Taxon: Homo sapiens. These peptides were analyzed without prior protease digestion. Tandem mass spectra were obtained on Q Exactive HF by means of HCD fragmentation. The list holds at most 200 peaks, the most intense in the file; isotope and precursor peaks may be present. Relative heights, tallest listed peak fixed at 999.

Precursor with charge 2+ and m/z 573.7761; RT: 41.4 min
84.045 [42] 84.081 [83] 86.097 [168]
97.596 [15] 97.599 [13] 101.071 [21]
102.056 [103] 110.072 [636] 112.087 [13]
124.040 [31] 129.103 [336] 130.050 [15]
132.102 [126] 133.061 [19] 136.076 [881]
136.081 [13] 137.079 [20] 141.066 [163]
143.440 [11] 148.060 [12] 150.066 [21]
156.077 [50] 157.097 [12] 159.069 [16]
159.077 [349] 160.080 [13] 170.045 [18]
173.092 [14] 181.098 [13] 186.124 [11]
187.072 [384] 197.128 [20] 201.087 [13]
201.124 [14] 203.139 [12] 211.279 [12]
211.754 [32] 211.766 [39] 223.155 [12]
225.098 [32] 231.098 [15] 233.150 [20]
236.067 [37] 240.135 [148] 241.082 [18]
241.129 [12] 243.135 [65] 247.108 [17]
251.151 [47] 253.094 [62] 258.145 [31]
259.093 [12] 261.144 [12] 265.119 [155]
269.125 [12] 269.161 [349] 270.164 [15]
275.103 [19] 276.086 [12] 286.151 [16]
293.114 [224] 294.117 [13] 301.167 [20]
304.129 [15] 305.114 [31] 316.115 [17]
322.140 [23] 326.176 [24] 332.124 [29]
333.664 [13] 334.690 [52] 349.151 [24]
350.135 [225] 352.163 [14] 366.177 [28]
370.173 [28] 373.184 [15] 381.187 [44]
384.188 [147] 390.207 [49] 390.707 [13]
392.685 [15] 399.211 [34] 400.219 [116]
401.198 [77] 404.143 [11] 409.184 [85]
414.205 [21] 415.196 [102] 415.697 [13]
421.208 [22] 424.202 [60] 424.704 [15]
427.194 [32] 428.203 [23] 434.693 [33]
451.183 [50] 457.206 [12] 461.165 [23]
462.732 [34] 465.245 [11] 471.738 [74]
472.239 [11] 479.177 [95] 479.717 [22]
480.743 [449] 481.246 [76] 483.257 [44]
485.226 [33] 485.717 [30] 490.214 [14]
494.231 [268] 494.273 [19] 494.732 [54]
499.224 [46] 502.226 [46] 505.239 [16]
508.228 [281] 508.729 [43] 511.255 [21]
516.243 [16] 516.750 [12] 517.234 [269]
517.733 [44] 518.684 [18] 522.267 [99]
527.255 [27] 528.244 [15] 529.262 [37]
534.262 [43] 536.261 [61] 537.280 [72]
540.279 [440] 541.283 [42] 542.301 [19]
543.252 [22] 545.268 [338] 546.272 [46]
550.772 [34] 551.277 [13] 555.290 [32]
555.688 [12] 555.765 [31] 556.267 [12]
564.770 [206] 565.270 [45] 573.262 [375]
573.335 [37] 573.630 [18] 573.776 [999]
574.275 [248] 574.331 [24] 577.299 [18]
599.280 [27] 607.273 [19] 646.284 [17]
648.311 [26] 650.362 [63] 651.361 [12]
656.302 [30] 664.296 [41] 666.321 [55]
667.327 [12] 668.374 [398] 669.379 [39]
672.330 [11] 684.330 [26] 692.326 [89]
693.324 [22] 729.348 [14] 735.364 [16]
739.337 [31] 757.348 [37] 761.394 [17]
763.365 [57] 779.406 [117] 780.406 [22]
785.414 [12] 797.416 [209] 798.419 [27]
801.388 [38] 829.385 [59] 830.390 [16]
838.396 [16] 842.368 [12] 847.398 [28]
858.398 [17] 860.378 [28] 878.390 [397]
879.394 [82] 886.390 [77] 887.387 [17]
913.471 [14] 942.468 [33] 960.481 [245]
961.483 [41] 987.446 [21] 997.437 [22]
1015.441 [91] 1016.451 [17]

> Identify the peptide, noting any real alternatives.
#1 GEYEKGVDHL [99%]

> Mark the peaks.
84.045 [imm. E-18]; 84.081 [imm. K-17]; 86.097 [imm. L/I]; 102.056 [imm. E]; 110.072 [imm. H]; 129.103 [GV-28 internal]; 132.102 [y1]; 136.076 [imm. Y]; 137.079 [imm. Y isotope]; 157.097 [GV internal]; 159.077 [a2]; 160.080 [a2 isotope]; 186.124 [KG internal]; 187.072 [b2]; 225.098 [DH-28 internal]; 240.135 [EK-18 internal]; 251.151 [y2-18]; 253.094 [DH internal]; 258.145 [EK internal]; 265.119 [EY-28 internal]; 269.161 [y2]; 270.164 [y2 isotope]; 275.103 [EY-18 internal]; 293.114 [EY internal]; 294.117 [EY internal isotope]; 322.140 [a3]; 326.176 [y6-17^2+]; 332.124 [b3-18]; 334.690 [y6^2+]; 350.135 [b3]; 352.163 [VDH internal]; 366.177 [y3-18]; 373.184 [b7-18^2+]; 384.188 [y3]; 390.207 [y7-18^2+]; 390.707 [y7-18^2+ isotope]; 399.211 [y7^2+]; 400.219 [KGVD internal]; 409.184 [GVDH internal]; 421.208 [YEK internal]; 451.183 [a4]; 461.165 [b4-18]; 465.245 [y4-18]; 471.738 [y8-18^2+]; 472.239 [y8-18^2+ isotope]; 479.177 [b4]; 480.743 [y8^2+]; 481.246 [y8^2+ isotope]; 483.257 [y4]; 499.224 [b9-18^2+]; 508.228 [b9^2+]; 508.729 [b9^2+ isotope]; 522.267 [y5-18]; 536.261 [y9-18^2+]; 540.279 [y5]; 541.283 [y5 isotope]; 545.268 [y9^2+]; 564.770 [parent-18^2+]; 565.270 [parent-18^2+ isotope]; 573.776 [parent^2+]; 574.275 [parent^2+ isotope]; 607.273 [b5]; 646.284 [b6-18]; 650.362 [y6-18]; 651.361 [y6-18 isotope]; 664.296 [b6]; 668.374 [y6]; 669.379 [y6 isotope]; 735.364 [a7]; 763.365 [b7]; 779.406 [y7-18]; 780.406 [y7-18 isotope]; 797.416 [y7]; 798.419 [y7 isotope]; 860.378 [b8-18]; 878.390 [b8]; 879.394 [b8 isotope]; 942.468 [y8-18]; 960.481 [y8]; 961.483 [y8 isotope]; 997.437 [b9-18]; 1015.441 [b9]; 1016.451 [b9 isotope]

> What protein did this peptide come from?
Mitochondrial import receptor subunit TOM20 homolog (TOMM20, Q15388), residues 84 to 93.